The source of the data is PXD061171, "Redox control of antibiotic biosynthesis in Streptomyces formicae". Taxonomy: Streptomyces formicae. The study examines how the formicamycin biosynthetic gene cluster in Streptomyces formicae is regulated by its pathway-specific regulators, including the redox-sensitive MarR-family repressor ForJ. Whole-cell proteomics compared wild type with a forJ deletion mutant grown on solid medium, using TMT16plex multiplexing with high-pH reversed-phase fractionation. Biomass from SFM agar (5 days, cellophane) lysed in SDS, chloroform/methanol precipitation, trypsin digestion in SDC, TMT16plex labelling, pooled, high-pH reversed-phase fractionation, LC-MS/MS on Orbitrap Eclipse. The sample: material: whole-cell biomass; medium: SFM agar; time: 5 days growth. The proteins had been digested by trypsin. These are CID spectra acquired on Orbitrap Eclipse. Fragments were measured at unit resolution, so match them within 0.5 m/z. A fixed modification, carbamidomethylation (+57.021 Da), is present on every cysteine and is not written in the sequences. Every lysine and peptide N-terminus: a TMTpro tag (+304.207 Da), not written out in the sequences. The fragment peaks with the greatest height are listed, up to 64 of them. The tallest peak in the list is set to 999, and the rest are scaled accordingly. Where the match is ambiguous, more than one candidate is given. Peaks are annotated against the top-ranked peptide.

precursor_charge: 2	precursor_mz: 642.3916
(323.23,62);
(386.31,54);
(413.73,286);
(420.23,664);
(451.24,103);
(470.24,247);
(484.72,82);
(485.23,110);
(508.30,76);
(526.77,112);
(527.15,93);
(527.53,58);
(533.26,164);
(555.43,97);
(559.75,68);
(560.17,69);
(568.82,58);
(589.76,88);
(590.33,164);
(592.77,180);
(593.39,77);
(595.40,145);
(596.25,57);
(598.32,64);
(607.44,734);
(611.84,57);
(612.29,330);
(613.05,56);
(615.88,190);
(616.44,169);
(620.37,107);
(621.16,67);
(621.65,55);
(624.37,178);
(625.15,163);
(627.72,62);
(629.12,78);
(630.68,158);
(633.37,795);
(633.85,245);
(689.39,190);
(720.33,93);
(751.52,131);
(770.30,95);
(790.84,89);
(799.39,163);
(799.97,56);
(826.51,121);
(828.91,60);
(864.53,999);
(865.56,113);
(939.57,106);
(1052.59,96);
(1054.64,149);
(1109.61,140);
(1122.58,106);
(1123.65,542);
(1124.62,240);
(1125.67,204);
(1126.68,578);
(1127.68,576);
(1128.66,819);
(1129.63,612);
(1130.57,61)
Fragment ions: 413.73 is b5 2+, 420.23 is b1, 470.24 is b6 2+, 526.77 is b7 2+, 533.26 is b2, 555.43 is b8 2+, 590.33 is b3, 595.40 is y5, 596.25 is y5 iso1, 633.37 is parent-H2O 2+, 689.39 is b4, 751.52 is y7, 826.51 is b5, 864.53 is y8, 865.56 is y8 iso1, 939.57 is b6, 1052.59 is b7, 1109.61 is b8
Putative peptide: DLGVHLLGR [confident, 99%]
Molecular formula: C51[13C]7H99N15[15N]2O15
Monoisotopic mass: 1282.7682 Da
Precursor mass error: +0.3 ppm
Explained intensity: 36%
Cleavages seen: 8 of 8
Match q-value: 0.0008
Species: Streptomyces formicae
Residues the ladder does not order: none